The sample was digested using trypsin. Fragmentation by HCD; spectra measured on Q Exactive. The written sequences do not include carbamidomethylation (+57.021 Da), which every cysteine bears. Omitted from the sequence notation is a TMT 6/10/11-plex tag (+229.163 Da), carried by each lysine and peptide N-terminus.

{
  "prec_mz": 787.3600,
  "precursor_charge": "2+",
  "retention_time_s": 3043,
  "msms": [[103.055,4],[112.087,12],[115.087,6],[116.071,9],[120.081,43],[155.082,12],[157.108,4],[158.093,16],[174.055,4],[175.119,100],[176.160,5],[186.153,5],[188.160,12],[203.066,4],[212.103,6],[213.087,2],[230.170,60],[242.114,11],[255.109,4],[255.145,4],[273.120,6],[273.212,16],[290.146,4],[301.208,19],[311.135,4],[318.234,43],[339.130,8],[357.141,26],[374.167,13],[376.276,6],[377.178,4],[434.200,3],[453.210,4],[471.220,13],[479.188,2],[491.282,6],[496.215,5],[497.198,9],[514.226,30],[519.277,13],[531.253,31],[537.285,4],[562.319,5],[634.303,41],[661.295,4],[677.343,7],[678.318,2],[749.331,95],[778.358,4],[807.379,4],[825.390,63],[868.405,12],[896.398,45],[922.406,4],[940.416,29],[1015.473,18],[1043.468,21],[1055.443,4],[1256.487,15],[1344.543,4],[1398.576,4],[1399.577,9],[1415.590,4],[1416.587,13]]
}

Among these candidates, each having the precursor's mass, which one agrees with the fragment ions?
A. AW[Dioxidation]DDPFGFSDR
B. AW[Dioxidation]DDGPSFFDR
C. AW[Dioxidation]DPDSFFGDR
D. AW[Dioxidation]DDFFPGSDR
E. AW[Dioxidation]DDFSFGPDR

AW[Dioxidation]DDFFPGSDR, labeled D.

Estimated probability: 90%
Assignments: 112.087 is imm. R-NH3, 120.081 is imm. F, 155.082 is int PG, 157.108 is y1-H2O, 158.093 is y1-NH3, 175.119 is y1, 203.066 is int SD, 230.170 is intact tag, 242.114 is int PGS, 273.120 is y2-NH3, 273.212 is a1, 290.146 is y2, 301.208 is b1, 357.141 is int PGSD, 377.178 is y3, 434.200 is y4, 491.282 is a2, 514.226 is y5-NH3, 519.277 is b2, 531.253 is y5, 634.303 is b3, 661.295 is y6-NH3, 678.318 is y6, 749.331 is b4, 778.358 is parent-H2O^2+, 807.379 is y7-H2O, 825.390 is y7, 868.405 is a5, 896.398 is b5, 922.406 is y8-H2O, 940.416 is y8, 1015.473 is a6, 1043.468 is b6, 1055.443 is y9, 1256.487 is y10-NH3